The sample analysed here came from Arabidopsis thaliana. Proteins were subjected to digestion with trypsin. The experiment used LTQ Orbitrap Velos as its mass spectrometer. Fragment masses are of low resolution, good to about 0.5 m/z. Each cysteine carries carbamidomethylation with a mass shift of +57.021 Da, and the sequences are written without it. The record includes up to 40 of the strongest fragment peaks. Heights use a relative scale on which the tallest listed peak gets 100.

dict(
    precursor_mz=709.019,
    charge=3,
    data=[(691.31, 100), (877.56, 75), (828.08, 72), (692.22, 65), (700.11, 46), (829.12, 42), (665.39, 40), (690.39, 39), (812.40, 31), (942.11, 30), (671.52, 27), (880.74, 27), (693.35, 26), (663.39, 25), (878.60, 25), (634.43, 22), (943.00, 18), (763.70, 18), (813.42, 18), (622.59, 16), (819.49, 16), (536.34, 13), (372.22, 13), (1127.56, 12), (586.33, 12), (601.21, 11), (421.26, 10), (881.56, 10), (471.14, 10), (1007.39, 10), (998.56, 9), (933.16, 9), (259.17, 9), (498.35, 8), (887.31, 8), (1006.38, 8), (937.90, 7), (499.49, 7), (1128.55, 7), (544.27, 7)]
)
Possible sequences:
1) [Acetyl]-LQSTGYVSKCM[Oxidation]NTPQPKK | 0.35
Neutral mass: 2124.035 Da
Ions assigned: 372.22 = y3 | 812.40 = y7 | 877.56 = b15^2 | 1006.38 = b9